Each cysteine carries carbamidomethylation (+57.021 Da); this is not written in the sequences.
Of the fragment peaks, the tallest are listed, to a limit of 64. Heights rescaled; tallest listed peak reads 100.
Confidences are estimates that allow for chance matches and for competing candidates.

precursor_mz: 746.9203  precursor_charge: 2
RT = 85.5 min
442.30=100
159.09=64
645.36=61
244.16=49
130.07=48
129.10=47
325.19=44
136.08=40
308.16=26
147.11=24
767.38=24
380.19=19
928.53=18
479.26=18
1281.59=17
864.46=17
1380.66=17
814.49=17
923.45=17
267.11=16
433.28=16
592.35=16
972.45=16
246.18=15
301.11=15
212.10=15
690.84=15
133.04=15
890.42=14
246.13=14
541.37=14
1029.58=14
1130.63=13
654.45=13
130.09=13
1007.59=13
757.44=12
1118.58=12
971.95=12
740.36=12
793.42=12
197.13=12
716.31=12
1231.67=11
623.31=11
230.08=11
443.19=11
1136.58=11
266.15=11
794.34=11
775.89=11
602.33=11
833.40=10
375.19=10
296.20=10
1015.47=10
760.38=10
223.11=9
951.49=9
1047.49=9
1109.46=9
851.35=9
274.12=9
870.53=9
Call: IGDSIHIAEVTLPK
How sure: 90%
Alternatives: none
Formula: C67H113N17O21
Mass error: -2.4 ppm
Explained intensity: 18%
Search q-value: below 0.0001
Observed mass: 1491.826 Da
Order not fixed by the main ion series: I1-I5, A8-T11
Assignments:
442.30=100 [n/a]
159.09=64 [n/a]
645.36=61 [n/a]
244.16=49 [y2]
130.07=48 [n/a]
129.10=47 [y1-H2O]
325.19=44 [n/a]
136.08=40 [n/a]
308.16=26 [n/a]
147.11=24 [y1]
767.38=24 [n/a]
380.19=19 [n/a]
928.53=18 [n/a]
479.26=18 [n/a]
1281.59=17 [n/a]
864.46=17 [n/a]
1380.66=17 [n/a]
814.49=17 [n/a]
923.45=17 [n/a]
267.11=16 [n/a]
433.28=16 [n/a]
592.35=16 [n/a]
972.45=16 [n/a]
246.18=15 [n/a]
301.11=15 [n/a]
212.10=15 [n/a]
690.84=15 [n/a]
133.04=15 [n/a]
890.42=14 [n/a]
246.13=14 [n/a]
541.37=14 [n/a]
1029.58=14 [n/a]
1130.63=13 [n/a]
654.45=13 [n/a]
130.09=13 [y1-NH3]
1007.59=13 [y9]
757.44=12 [y7]
1118.58=12 [b11-H2O]
971.95=12 [n/a]
740.36=12 [n/a]
793.42=12 [n/a]
197.13=12 [n/a]
716.31=12 [n/a]
1231.67=11 [b12-H2O]
623.31=11 [b6]
230.08=11 [n/a]
443.19=11 [n/a]
1136.58=11 [b11]
266.15=11 [n/a]
794.34=11 [n/a]
775.89=11 [n/a]
602.33=11 [n/a]
833.40=10 [n/a]
375.19=10 [n/a]
296.20=10 [n/a]
1015.47=10 [n/a]
760.38=10 [n/a]
223.11=9 [n/a]
951.49=9 [n/a]
1047.49=9 [n/a]
1109.46=9 [n/a]
851.35=9 [n/a]
274.12=9 [n/a]
870.53=9 [y8]
Likely interfering peptide: EHLVISNASCTTNCLVPVVK, charge 3, m/z 747.72; its peaks: y2 246.18, b2 267.11, b3 380.19, y4 442.30, b4 479.26, y5 541.37, b5 592.35, y6 654.45, b7 793.42, y7 814.49, b8 864.46, y8 928.53, b9 951.49, y9 1029.58, y10 1130.63

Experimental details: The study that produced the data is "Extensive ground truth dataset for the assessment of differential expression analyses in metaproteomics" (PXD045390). For digestion, trypsin was used. The spectra come from Orbitrap Exploris 480, and fragmentation was by HCD.